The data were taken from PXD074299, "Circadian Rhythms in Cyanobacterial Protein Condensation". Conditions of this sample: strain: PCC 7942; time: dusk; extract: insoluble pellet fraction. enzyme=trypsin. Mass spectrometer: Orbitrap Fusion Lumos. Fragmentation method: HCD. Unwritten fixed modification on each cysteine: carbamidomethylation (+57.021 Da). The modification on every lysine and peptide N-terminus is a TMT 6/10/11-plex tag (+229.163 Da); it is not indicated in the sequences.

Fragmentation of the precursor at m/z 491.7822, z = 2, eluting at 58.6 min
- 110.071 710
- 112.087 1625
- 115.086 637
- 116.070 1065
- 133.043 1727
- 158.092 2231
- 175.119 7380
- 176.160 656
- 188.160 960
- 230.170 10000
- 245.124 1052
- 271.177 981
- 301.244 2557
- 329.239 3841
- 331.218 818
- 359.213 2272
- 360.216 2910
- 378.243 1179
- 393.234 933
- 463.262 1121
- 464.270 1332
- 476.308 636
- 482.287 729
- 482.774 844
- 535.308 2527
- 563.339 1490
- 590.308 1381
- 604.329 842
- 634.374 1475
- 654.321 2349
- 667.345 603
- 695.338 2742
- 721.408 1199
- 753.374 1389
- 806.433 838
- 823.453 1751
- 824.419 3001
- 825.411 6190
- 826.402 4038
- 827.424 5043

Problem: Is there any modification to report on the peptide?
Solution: No modifications to list.

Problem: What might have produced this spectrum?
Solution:
1. VFSASSR	90%

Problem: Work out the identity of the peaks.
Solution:
112.087 → imm. R-NH3
158.092 → y1-NH3
175.119 → y1
230.170 → whole tag
245.124 → y2-NH3
301.244 → a1
329.239 → b1
476.308 → b2
482.774 → prec-H2O++
563.339 → b3
634.374 → b4
654.321 → y6
721.408 → b5

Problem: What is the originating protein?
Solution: Cell shape-determining protein MreB (mreB, Q31RI7), residues 338 to 344.

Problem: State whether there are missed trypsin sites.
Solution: No, none.

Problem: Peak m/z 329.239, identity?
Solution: At m/z 329.239 the ion is b1, which denotes the first residue (V), charge 1+.

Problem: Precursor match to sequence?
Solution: m/z calculated: 491.7796. Resulting error: +5.3 ppm.